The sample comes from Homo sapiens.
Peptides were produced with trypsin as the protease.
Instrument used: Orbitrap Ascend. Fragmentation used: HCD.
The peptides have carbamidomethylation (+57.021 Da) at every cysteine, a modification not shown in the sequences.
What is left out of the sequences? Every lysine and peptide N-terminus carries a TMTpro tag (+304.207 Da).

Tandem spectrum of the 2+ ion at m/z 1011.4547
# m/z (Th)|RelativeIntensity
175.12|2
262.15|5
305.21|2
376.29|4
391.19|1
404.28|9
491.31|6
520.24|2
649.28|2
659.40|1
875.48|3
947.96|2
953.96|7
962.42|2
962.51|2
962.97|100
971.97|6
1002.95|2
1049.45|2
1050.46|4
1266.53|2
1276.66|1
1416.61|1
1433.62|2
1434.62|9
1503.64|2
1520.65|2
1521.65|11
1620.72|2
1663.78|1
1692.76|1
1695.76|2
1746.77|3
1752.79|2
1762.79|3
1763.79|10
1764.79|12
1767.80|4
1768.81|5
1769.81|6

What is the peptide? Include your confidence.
{"VSPASESPFS(+79.97)EEESR": "95%"}

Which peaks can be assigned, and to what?
175.12 = y1, 262.15 = y2, 305.21 = cleaved tag, 376.29 = a1, 391.19 = y3, 404.28 = b1, 491.31 = b2, 520.24 = y4, 649.28 = y5, 659.40 = b4, 875.48 = b6, 962.42 = y8-H3PO4, 962.51 = b7, 1002.95 = parent-NH3++, 1049.45 = y9-H3PO4, 1433.62 = y13-H3PO4, 1520.65 = y14-H3PO4